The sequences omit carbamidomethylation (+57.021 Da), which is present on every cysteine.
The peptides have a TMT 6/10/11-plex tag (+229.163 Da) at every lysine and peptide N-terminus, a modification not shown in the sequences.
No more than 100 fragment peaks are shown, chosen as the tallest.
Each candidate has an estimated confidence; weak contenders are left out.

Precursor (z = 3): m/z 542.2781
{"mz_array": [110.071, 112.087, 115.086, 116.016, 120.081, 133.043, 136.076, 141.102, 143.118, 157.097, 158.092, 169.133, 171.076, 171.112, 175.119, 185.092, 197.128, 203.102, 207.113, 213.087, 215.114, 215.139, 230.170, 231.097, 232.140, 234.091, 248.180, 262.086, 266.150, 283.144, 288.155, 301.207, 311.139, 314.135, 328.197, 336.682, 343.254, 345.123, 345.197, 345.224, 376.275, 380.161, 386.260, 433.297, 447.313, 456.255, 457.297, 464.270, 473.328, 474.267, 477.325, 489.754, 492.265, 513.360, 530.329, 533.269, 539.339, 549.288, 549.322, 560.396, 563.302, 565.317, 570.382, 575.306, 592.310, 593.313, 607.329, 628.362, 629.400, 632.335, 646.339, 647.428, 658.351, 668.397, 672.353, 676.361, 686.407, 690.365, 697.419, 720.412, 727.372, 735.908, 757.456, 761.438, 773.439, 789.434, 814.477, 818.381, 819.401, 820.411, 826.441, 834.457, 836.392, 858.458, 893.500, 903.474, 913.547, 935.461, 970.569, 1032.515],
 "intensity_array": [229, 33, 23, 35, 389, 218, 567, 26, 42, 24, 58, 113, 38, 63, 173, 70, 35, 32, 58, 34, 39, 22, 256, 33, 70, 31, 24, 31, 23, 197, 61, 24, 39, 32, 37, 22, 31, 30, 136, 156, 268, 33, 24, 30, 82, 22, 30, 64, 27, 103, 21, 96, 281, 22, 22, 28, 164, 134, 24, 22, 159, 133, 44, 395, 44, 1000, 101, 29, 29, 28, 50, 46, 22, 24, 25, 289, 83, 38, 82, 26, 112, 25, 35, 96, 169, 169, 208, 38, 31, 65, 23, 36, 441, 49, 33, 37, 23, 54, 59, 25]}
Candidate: DFTPVCTTELGR
ID confidence: very high, 99%
Theoretical neutral mass: 1623.8129 Da
Order not fixed by the main ion series: none
Fragment annotation: Imm-R-NH3 = 112.087 | Imm-F = 120.081 | Imm-C(cam) = 133.043 | LG-CO internal = 143.118 | y1-NH3 = 158.092 | PV-CO internal = 169.133 | LG internal = 171.112 | y1 = 175.119 | TT-H2O internal = 185.092 | PV internal = 197.128 | TT internal = 203.102 | TE-H2O internal = 213.087 | y2-NH3 = 215.114 | tag ion = 230.170 | TE internal = 231.097 | y2 = 232.140 | CT-CO internal = 234.091 | CT internal = 262.086 | y3-NH3 = 328.197 | b1 = 345.197 | y3 = 345.224 | y4-H2O = 456.255 | a2 = 464.270 | y4 = 474.267 | b2 = 492.265 | a3 = 565.317 | b3 = 593.313 | y6-H2O = 658.351 | b4-H2O = 672.353 | y6 = 676.361 | b4 = 690.365 | a5 = 761.438 | b5 = 789.434 | y7-H2O = 818.381 | y7 = 836.392 | y8 = 935.461 | y9 = 1032.515

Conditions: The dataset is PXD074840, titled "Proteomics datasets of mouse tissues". Material from Mus musculus was analysed. Sample conditions: strain: C57BL/6N; sex: male and female mixed in TMT set. Protease for the digest: trypsin. Mass spectrometer: Orbitrap Exploris 240. Fragmentation method: HCD.